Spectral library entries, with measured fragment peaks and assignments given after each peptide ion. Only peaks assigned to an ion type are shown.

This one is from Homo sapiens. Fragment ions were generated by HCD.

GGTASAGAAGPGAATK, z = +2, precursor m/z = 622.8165
    m/z 147.113 | int 30 | label y1
    m/z 159.076 | int 30 | label internal GT
    m/z 198.088 | int 236 | label b3-H2O
    m/z 212.103 | int 32 | label internal GPG
    m/z 216.098 | int 219 | label b3
    m/z 248.160 | int 46 | label y2
    m/z 259.140 | int 29 | label a4
    m/z 269.124 | int 310 | label b4-H2O
    m/z 287.135 | int 143 | label b4
    m/z 319.198 | int 135 | label y3
    m/z 356.156 | int 242 | label b5-H2O
    m/z 374.167 | int 107 | label b5
    m/z 427.194 | int 194 | label b6-H2O
    m/z 445.203 | int 34 | label b6
    m/z 544.311 | int 182 | label y6
    m/z 555.251 | int 107 | label b8-H2O
    m/z 573.263 | int 45 | label b8
    m/z 601.331 | int 501 | label y7
    m/z 613.809 | int 108 | label p-H2O^2
    m/z 626.288 | int 96 | label b9-H2O
    m/z 672.367 | int 407 | label y8
    m/z 743.402 | int 177 | label y9
    m/z 800.426 | int 999 | label y10
    m/z 871.464 | int 380 | label y11
    m/z 958.494 | int 532 | label y12
    m/z 1029.531 | int 44 | label y13
Certainty: high, 99%

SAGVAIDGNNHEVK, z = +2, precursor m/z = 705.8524
    m/z 129.102 | int 265 | label y1-H2O
    m/z 130.086 | int 39 | label y1-NH3
    m/z 131.081 | int 102 | label a2
    m/z 147.113 | int 72 | label y1
    m/z 157.097 | int 45 | label internal GV
    m/z 159.076 | int 198 | label b2
    m/z 216.098 | int 782 | label b3
    m/z 228.134 | int 238 | label internal AGV
    m/z 246.180 | int 76 | label y2
    m/z 287.171 | int 586 | label a4
    m/z 297.156 | int 98 | label b4-H2O
    m/z 315.165 | int 345 | label b4
    m/z 358.207 | int 84 | label a5
    m/z 368.193 | int 351 | label b5-H2O
    m/z 386.204 | int 325 | label b5
    m/z 471.296 | int 51 | label a6
    m/z 499.289 | int 74 | label b6
    m/z 512.282 | int 92 | label y4
    m/z 513.255 | int 53 | label y9^2
    m/z 548.770 | int 196 | label y10^2
    m/z 598.310 | int 59 | label y11^2
    m/z 626.816 | int 104 | label y12^2
    m/z 662.335 | int 67 | label y13^2
    m/z 697.345 | int 69 | label p-NH3^2
    m/z 797.386 | int 484 | label y7
    m/z 912.417 | int 931 | label y8
    m/z 1025.497 | int 732 | label y9
    m/z 1096.542 | int 999 | label y10
Certainty: high, 99%

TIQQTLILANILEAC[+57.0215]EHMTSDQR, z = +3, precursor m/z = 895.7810
    m/z 186.086 | int 79 | label internal AN
    m/z 187.143 | int 797 | label a2
    m/z 215.138 | int 303 | label b2
    m/z 227.175 | int 96 | label internal LI
    m/z 242.149 | int 77 | label internal IQ
    m/z 257.123 | int 218 | label internal QQ
    m/z 286.150 | int 86 | label y2-NH3
    m/z 299.170 | int 141 | label internal LAN
    m/z 303.176 | int 999 | label y2
    m/z 343.196 | int 168 | label b3
    m/z 412.255 | int 93 | label internal ILAN
    m/z 454.227 | int 207 | label b4-NH3
    m/z 505.232 | int 99 | label y4
    m/z 572.303 | int 79 | label b5
    m/z 606.281 | int 186 | label y5
    m/z 737.318 | int 163 | label y6
    m/z 738.808 | int 100 | label y12^2
    m/z 852.372 | int 152 | label y14^2
    m/z 874.375 | int 208 | label y7
    m/z 887.890 | int 307 | label y15^2
    m/z 944.434 | int 439 | label y16^2
    m/z 1000.977 | int 258 | label y17^2
    m/z 1003.425 | int 91 | label y8
    m/z 1057.522 | int 156 | label y18^2
    m/z 1078.624 | int 79 | label b10-H2O
    m/z 1108.044 | int 154 | label y19^2
    m/z 1163.440 | int 157 | label y9
    m/z 1227.583 | int 86 | label y21-NH3^2
    m/z 1234.488 | int 228 | label y10
    m/z 1363.530 | int 219 | label y11
    m/z 1476.617 | int 207 | label y12
Certainty: high, 99%

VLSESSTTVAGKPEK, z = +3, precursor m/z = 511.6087
    m/z 129.102 | int 371 | label y1-H2O
    m/z 130.087 | int 37 | label y1-NH3
    m/z 147.112 | int 94 | label y1
    m/z 171.076 | int 61 | label internal ST-H2O
    m/z 185.164 | int 999 | label a2
    m/z 186.123 | int 63 | label internal GK
    m/z 189.086 | int 96 | label internal ST
    m/z 213.159 | int 228 | label b2
    m/z 217.080 | int 387 | label internal SE
    m/z 227.101 | int 101 | label internal PE
    m/z 373.207 | int 638 | label y3
    m/z 552.799 | int 85 | label y11^2
    m/z 558.322 | int 333 | label y5
    m/z 629.360 | int 610 | label y6
    m/z 728.422 | int 290 | label y7
    m/z 829.474 | int 106 | label y8
    m/z 930.529 | int 78 | label y9
    m/z 1017.542 | int 100 | label y10
Certainty: high, 99%